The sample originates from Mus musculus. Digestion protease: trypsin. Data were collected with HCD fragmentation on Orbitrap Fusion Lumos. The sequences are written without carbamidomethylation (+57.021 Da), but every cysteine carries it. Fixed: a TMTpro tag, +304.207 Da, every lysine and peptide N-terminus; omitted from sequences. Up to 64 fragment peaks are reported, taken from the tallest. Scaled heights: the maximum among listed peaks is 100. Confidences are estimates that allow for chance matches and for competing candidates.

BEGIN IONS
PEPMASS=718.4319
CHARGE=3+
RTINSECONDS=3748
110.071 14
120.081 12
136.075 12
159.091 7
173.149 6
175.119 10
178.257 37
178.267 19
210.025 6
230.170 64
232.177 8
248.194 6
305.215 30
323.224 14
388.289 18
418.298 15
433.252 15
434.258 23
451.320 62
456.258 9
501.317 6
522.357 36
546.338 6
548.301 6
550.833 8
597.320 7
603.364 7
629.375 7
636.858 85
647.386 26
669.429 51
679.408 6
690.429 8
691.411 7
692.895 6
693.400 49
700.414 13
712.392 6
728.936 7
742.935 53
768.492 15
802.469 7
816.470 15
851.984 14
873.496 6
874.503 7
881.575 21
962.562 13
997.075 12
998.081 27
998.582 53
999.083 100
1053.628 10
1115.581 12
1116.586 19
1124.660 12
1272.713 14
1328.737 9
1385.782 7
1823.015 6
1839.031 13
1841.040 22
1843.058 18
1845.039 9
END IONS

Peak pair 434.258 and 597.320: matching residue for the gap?
Spacing 163.062 -> tyrosine (Y), residue mass 163.063.

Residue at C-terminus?
Lysine, i.e. K.

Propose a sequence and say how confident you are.
- EYKAGDLVFAK - very high, 99%

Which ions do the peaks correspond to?
636.858 [b(6)^2], 451.320 [y(1)], 742.935 [b(8)^2], 669.429 [y(3)], 693.400 [b(7)^2], 522.357 [y(2)], 305.215 [cleaved tag], 434.258 [b(1)], 881.575 [y(5)], 816.470 [b(9)^2], 768.492 [y(4)], 1272.713 [b(6)], 851.984 [b(10)^2], 136.075 [imm(Y)], 1124.660 [y(8)], 120.081 [imm(F)], 1053.628 [y(7)], 550.833 [b(4)^2], 1385.782 [b(7)], 597.320 [b(2)]

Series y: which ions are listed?
y1, y2, y3, y4, y5, y7 and y8.